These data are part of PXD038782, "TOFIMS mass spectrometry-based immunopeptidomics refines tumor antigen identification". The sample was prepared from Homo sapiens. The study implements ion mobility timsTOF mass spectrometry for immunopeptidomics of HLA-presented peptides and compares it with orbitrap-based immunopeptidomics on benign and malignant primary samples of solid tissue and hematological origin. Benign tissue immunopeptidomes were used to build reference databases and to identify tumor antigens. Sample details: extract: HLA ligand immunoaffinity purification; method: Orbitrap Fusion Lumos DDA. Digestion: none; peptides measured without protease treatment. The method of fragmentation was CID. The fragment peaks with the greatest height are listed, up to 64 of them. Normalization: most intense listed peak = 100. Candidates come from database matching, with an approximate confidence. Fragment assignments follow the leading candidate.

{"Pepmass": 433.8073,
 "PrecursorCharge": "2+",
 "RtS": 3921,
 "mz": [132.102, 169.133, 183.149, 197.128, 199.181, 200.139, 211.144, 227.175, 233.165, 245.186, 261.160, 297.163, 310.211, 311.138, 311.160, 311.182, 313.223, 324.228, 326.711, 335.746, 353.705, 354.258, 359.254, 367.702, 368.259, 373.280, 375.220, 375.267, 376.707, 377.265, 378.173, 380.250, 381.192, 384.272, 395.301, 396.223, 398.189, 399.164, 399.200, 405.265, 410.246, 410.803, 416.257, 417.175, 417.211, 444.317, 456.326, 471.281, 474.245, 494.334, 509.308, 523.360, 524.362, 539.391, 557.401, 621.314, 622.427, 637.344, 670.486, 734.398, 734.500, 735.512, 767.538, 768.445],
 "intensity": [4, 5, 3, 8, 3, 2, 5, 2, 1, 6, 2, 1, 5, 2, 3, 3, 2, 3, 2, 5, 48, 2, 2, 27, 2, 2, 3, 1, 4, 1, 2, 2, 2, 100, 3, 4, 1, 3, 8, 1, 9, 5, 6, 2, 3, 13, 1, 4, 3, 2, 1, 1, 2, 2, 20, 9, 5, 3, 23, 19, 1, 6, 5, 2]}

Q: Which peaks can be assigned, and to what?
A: y(1) = 132.102; y(2) = 245.186; y(3) = 373.280; y(4) = 444.317; y(5) = 557.401; y(6) = 670.486; y(6)++ = 335.746; y(7) = 767.538; y(7)++ = 384.272; b(2) = 197.128; b(3) = 310.211; b(5) = 494.334; b(6) = 622.427; b(7) = 735.512; b(7)++ = 368.259; y(2)-H2O = 227.175; b(7)-H2O++ = 359.254; a(2) = 169.133; int(PI-CO) = 183.149; int(AK) = 200.139; int(PI) = 211.144; int(IAK) = 313.223; int(PII) = 324.228; int(PIIAK) = 523.360

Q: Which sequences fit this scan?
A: VPIIAKLI [98%]

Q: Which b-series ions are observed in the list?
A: b2, b3, b5, b6 and b7.

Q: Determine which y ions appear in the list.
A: y1, y2, y3, y4, y5, y6 and y7.

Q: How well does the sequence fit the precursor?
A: The calculated value is m/z 433.8073, and the resulting error is 0.0 ppm.

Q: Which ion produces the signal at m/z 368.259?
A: The m/z 368.259 peak is b(7)++, meaning the first 7 residues (VPIIAKL), charge 2+.